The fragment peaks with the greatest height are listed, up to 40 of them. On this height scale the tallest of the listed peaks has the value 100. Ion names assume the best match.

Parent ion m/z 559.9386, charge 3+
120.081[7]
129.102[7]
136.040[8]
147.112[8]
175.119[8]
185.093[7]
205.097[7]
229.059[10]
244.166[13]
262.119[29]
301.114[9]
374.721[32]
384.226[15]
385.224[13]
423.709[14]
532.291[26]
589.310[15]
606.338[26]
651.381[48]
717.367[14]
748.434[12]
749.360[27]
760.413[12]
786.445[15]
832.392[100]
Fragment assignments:
ion	m/z
y1 +K	147.112
y2 +P	244.166
y7	749.360
y8^2 +P	423.709
b3 +DRL	385.224
b4 +F	532.291
b5 +G	589.310
b6 +Q	717.367
b7 +D	832.392
y1-18	129.102
y4-98	384.226
y7-98	651.381
y8-98	748.434
y8-98^2	374.721
int FG	205.097
int GQD	301.114
immonium F	120.081
Proposed peptide: DRLFGQDPPAVAS(+79.97)PK, confident
Formula: C71H113N20O25P
Theoretical neutral mass: 1676.7923 Da
Share of listed intensity explained: 76%
Bonds covered: 8 of 14
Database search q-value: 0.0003
Protein's organism: Caenorhabditis elegans
Neutral mass: 1676.794 Da
Order not fixed by the main ion series: D1-L3, P9-S13

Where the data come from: The biological material was derived from Caenorhabditis elegans. Conditions of this sample: material: whole animals, neuronal proteins labelled by TurboID; genotype: pan-neuronal pkc-1(A160E) gain of function; pan-neuronal TurboID; time: young adult; extract: streptavidin-enriched proteins, phosphopeptides. Proteins were digested with trypsin. Instrument used: Q Exactive HF. Fragmentation used: HCD.